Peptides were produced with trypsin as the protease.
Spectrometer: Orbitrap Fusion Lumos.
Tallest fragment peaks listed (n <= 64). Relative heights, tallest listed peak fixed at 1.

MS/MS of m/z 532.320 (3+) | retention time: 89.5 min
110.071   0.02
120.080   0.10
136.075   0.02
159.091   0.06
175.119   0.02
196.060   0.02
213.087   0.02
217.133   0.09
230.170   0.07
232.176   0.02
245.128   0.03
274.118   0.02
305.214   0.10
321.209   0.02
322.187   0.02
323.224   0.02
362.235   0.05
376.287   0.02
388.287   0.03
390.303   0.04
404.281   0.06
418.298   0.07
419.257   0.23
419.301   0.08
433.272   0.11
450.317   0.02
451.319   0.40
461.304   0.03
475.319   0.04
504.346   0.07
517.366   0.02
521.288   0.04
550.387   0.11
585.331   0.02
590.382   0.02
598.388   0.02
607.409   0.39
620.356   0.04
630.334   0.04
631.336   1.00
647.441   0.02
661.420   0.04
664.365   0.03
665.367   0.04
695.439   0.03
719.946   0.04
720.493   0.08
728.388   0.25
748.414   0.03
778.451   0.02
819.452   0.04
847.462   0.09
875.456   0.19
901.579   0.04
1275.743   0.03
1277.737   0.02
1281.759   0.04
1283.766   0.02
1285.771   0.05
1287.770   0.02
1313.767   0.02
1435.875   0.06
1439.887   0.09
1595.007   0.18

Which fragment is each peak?
y1 +K(tmtpro) 451.319, y2 +V 550.387, y3 +G 607.409, y4 +L 720.493, b1 +(tmtpro)-G 362.235, b2 +G 419.257, b4 +PD 631.336, b5 +P 728.388, b6 +F 875.456, y3-NH3 590.382, a6 847.462, PD internal 213.087, PF-CO internal 217.133, PF internal 245.128, imm(F) 120.080, whole tag 305.214

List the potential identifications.
(tmtpro)-GGPDPFLGVK(tmtpro)
Reliability: 99%

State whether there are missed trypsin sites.
Missed sites: 0.

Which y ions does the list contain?
y1, y2, y3 and y4.

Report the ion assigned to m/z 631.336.
The ion observed at m/z 631.336 is b4. It represents the first 4 residues (GGPD), charge 1+.